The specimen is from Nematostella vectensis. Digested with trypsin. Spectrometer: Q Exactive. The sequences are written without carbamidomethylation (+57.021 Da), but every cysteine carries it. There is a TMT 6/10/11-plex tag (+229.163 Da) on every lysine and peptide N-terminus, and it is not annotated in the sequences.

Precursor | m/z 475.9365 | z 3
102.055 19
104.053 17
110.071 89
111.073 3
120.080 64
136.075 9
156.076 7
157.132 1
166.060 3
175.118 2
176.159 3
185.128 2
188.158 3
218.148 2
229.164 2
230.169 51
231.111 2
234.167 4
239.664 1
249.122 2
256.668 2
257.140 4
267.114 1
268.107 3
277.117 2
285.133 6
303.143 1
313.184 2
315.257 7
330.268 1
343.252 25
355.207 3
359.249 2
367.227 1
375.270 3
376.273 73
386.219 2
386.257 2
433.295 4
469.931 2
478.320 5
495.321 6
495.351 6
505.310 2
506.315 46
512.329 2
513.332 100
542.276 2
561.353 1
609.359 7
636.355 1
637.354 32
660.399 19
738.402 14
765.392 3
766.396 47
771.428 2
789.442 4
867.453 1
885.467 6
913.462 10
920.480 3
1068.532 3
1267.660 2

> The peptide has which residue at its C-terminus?
Lysine, symbol K.

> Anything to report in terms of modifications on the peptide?
No modification to report.

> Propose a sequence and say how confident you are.
LYMEFHK
Estimated confidence: very high
Alternatives: none

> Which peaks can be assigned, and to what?
y1 (376.273), y2 (513.332), y3 (660.399), y4 (789.442), y5 (920.480), y6^2 (542.276), b1 (343.252), b2 (506.315), b3 (637.354), b4 (766.396), b5 (913.462), y1-NH3 (359.249), y2-H2O (495.321), y4-H2O (771.428), y4-H2O^2 (386.219), a1 (315.257), a2 (478.320), a3 (609.359), a4 (738.402), a5 (885.467), prec-H2O^3 (469.931), EF-CO internal (249.122), FH-CO internal (257.140), EF internal (277.117), FH internal (285.133), imm E (102.055), imm M (104.053), imm H (110.071), imm F (120.080), imm Y (136.075), intact tag (230.169), imm H+i (111.073)